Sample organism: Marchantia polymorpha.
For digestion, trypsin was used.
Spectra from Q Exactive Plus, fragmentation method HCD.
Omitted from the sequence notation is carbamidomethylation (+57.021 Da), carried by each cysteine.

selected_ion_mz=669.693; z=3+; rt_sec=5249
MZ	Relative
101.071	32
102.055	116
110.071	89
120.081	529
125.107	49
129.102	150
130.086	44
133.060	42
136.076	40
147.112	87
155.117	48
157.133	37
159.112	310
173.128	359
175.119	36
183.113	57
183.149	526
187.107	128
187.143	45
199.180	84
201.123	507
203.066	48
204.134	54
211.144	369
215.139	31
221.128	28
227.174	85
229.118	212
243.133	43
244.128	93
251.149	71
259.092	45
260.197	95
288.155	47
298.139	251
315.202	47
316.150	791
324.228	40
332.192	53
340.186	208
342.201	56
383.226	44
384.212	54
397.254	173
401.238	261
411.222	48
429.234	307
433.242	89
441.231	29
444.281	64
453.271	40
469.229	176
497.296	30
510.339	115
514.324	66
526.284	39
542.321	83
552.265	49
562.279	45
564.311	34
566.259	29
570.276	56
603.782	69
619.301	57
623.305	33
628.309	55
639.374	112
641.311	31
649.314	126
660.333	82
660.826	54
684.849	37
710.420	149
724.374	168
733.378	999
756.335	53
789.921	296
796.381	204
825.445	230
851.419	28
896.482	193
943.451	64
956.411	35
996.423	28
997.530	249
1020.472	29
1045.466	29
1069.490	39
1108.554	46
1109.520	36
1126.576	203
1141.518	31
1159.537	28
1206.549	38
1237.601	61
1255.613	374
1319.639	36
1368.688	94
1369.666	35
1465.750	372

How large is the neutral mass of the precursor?
Multiplying (m/z − 1.00728) by 3 gives a neutral mass of 2006.057 Da.

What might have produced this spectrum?
LSDILPIEETADAELHLK (secure, 99%)

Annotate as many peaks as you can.
y1 at 147.112, y2 at 260.197, y3 at 397.254, y4 at 510.339, y6 at 710.420, y7 at 825.445, y8 at 896.482, y9 at 997.530, y10 at 1126.576, y11 at 1255.613, y11++ at 628.309, y12++ at 684.849, y13 at 1465.750, y13++ at 733.378, y14++ at 789.921, b2 at 201.123, b3 at 316.150, b4 at 429.234, b5 at 542.321, b6 at 639.374, b13 at 1368.688, y1-H2O at 129.102, y1-NH3 at 130.086, y10-H2O at 1108.554, y11-H2O at 1237.601, y11-H2O++ at 619.301, y13-H2O++ at 724.374, b2-H2O at 183.113, b3-H2O at 298.139, b4-H2O at 411.222, a2 at 173.128, a3 at 288.155, a4 at 401.238, a5 at 514.324, internal LP-CO at 183.149, internal IL-CO at 199.180, internal SD at 203.066, internal LP at 211.144, internal IE-CO at 215.139, internal IL at 227.174, internal DI at 229.118, internal IE at 243.133, internal LH at 251.149, internal EE at 259.092, internal ILP at 324.228, internal PIE at 340.186, internal DIL at 342.201, internal LPIE at 453.271, internal PIEE at 469.229, internal PIEET at 570.276, internal PIEETA at 641.311, immonium E at 102.055, immonium H at 110.071

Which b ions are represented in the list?
b2, b3, b4, b5, b6 and b13.

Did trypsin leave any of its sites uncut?
None were missed.